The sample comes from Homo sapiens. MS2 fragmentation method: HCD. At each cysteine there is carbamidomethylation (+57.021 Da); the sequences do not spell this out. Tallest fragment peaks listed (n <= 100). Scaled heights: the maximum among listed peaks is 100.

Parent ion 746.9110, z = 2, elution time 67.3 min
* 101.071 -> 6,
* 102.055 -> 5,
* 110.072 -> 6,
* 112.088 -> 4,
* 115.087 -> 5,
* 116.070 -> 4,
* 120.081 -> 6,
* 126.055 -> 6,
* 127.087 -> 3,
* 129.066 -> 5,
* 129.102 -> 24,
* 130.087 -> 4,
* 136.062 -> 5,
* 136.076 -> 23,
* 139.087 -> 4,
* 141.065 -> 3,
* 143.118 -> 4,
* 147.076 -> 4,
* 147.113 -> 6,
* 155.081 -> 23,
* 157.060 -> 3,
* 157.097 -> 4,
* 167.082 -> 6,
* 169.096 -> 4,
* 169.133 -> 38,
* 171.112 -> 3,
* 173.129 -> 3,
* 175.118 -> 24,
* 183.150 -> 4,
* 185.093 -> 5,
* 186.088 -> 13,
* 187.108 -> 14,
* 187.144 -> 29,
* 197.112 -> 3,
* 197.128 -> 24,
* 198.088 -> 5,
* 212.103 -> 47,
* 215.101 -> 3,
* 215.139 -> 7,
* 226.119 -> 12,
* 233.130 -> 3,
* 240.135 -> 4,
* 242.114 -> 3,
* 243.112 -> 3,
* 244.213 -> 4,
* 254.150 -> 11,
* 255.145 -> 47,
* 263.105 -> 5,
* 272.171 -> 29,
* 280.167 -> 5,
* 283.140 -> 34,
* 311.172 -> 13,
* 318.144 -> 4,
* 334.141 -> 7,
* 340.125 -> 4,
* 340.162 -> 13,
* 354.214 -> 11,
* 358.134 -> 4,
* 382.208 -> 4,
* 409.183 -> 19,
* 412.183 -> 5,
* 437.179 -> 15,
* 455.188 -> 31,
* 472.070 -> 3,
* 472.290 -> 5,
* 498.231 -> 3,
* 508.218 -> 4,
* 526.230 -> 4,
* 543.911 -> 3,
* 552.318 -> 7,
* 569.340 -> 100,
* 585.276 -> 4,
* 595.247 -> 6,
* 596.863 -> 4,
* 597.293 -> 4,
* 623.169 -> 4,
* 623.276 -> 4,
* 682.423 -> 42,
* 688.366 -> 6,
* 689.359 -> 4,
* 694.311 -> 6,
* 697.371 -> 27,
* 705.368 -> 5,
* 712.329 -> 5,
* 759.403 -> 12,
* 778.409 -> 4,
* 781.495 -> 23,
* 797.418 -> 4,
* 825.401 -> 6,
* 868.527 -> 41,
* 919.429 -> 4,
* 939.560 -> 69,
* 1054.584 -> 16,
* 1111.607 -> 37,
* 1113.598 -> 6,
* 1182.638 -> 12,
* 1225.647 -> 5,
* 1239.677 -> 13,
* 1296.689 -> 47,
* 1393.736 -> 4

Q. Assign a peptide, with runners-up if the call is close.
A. VPGGAGDASVLPSLPR [0.99]

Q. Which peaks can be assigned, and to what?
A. 101.071 (internal GA-CO) | 112.088 (Imm-R-NH3) | 127.087 (internal PG-CO) | 129.066 (internal GA) | 155.081 (internal PG) | 157.097 (internal PS-CO) | 167.082 (internal PS-H2O) | 169.096 (internal SV-H2O) | 169.133 (a2) | 175.118 (y1) | 185.093 (internal PS) | 186.088 (internal GGA) | 187.108 (internal SV) | 197.128 (b2) | 212.103 (internal PGG) | 254.150 (b3) | 255.145 (y2-NH3) | 272.171 (y2) | 283.140 (internal PGGA) | 311.172 (b4) | 340.162 (internal PGGAG) | 354.214 (a5) | 382.208 (b5) | 455.188 (internal PGGAGD) | 472.290 (y4) | 552.318 (y5-NH3) | 569.340 (y5) | 682.423 (y6) | 688.366 (y15-H2O++) | 694.311 (b9-H2O) | 697.371 (y15++) | 712.329 (b9) | 781.495 (y7) | 868.527 (y8) | 939.560 (y9) | 1054.584 (y10) | 1111.607 (y11) | 1182.638 (y12) | 1239.677 (y13) | 1296.689 (y14) | 1393.736 (y15)

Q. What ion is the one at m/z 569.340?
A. m/z 569.340 represents y5, namely the last 5 residues (PSLPR), charge 1+.

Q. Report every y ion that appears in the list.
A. y1, y2, y4, y5, y6, y7, y8, y9, y10, y11, y12, y13, y14 and y15.

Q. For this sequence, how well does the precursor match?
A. A theoretical m/z of 746.9095 puts the error at +1.9 ppm.